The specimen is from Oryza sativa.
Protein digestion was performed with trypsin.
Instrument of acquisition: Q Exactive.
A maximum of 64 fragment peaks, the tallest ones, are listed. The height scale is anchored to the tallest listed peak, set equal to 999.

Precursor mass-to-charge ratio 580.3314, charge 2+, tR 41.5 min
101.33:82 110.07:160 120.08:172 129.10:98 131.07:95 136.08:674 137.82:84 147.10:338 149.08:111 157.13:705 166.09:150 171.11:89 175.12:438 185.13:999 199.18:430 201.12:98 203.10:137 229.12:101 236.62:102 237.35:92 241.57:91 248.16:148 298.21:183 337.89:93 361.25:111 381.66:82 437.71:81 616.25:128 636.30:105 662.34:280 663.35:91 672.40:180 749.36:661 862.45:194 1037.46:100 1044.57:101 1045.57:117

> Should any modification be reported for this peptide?
No, nothing to report.

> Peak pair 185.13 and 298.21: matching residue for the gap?
The match is leucine or isoleucine (L/I): gap 113.08, residue mass 113.08.

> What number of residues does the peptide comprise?
Its length is 11 residues.

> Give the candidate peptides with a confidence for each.
ALLLSGEDLTK, 99%

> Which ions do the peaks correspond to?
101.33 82 unknown
110.07 160 unknown
120.08 172 unknown
129.10 98 y1-H2O
131.07 95 unknown
136.08 674 unknown
137.82 84 unknown
147.10 338 unknown
149.08 111 unknown
157.13 705 a2
166.09 150 unknown
171.11 89 unknown
175.12 438 unknown
185.13 999 b2
199.18 430 unknown
201.12 98 int LS
203.10 137 unknown
229.12 101 unknown
236.62 102 unknown
237.35 92 unknown
241.57 91 unknown
248.16 148 y2
298.21 183 b3
337.89 93 unknown
361.25 111 y3
381.66 82 unknown
437.71 81 unknown
616.25 128 unknown
636.30 105 unknown
662.34 280 y6
663.35 91 unknown
672.40 180 unknown
749.36 661 y7
862.45 194 y8
1037.46 100 unknown
1044.57 101 unknown
1045.57 117 unknown

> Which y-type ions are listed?
y2, y3, y6, y7 and y8.

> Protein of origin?
Farnesyl pyrophosphate synthase (Os05g0543400, A0A0P0WQN9), residues 216 to 226 (not unique: other genes encoding it, 1).